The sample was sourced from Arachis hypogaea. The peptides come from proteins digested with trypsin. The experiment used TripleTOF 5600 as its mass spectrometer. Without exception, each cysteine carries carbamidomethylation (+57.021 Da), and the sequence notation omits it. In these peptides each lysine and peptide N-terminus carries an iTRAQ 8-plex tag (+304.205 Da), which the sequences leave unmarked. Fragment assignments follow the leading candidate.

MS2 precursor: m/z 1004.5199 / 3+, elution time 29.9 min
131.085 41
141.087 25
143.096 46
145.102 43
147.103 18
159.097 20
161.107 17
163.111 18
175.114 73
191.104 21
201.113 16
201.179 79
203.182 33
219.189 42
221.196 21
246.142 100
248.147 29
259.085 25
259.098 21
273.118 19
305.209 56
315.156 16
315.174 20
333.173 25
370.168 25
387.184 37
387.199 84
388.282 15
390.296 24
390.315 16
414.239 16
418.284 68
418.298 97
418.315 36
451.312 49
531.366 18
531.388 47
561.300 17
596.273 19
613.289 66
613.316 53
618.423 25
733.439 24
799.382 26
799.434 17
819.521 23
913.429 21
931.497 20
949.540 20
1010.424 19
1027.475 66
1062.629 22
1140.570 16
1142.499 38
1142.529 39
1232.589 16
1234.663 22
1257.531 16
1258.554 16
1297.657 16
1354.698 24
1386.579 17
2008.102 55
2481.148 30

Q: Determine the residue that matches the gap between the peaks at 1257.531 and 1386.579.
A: With a residue mass of 129.043, glutamate (E) matches the gap of 129.048.

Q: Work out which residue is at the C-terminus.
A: R = arginine.

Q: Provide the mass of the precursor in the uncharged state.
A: From (m/z − 1.00728) × 3 we get 3010.538 Da.

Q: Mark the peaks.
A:
Imm-W 159.097
y2-NH3 273.118
y3 387.199
b1 418.298
b2 531.388
y5-NH3 596.273
b3 618.423
b4 733.439
y6 799.382
y7 913.429
b6 949.540
y8 1027.475
b7 1062.629
y9 1142.499
y10 1257.531
y11 1386.579
y18 2481.148

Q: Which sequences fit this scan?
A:
  IISDSEIMKEDDNNWPEPDR, 99%

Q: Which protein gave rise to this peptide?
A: Protein mago nashi isogeny (Ahy_A09g045988, A0A444XED0), residues 68 to 87 (not unique: other genes encoding it, 1).